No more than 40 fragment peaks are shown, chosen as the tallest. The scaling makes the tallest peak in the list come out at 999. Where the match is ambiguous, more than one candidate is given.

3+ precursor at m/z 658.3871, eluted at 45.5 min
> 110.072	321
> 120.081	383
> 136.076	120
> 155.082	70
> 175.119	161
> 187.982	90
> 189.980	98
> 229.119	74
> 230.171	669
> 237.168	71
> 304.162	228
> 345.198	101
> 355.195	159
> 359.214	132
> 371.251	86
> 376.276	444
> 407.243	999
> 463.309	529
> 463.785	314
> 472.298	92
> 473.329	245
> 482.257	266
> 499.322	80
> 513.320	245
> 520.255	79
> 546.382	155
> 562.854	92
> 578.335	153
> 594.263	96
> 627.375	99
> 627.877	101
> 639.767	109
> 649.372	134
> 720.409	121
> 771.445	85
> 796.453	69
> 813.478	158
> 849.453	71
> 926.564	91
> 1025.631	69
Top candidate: (+229.16)-RLAQDLVVEAADSK(+229.16), 99%
Chemical formula: C80[13C]8H151N21[15N]2O27 | Theoretical neutral mass: 1972.1359 Da | Error: +1.8 ppm | Intensity explained: 58% | Cleavages seen: 9 of 13 | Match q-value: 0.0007 | Species: Mus musculus | Measured neutral mass: 1972.139 Da | Order not shown by the fragments: R1-D5
Peak identities:
ion	m/z
internal DL	229.119
tag ion	230.171
y1	376.276
b5(2+)	407.243
y2	463.309
b6(2+)	463.785
b7(2+)	513.320
b8(2+)	562.854
y3	578.335
b9(2+)	627.375
b9(2+) M+1	627.877
y4	649.372
y5	720.409
b5-17	796.453
b5	813.478
y6	849.453
b6	926.564
b7	1025.631

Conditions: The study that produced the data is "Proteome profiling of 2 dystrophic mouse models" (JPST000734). Species sampled: Mus musculus. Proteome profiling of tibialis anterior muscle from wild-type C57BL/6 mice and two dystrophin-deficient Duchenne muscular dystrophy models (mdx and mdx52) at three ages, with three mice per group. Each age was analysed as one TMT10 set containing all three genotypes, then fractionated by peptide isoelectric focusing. The peptides result from digestion with trypsin. Instrument: Q Exactive, HCD.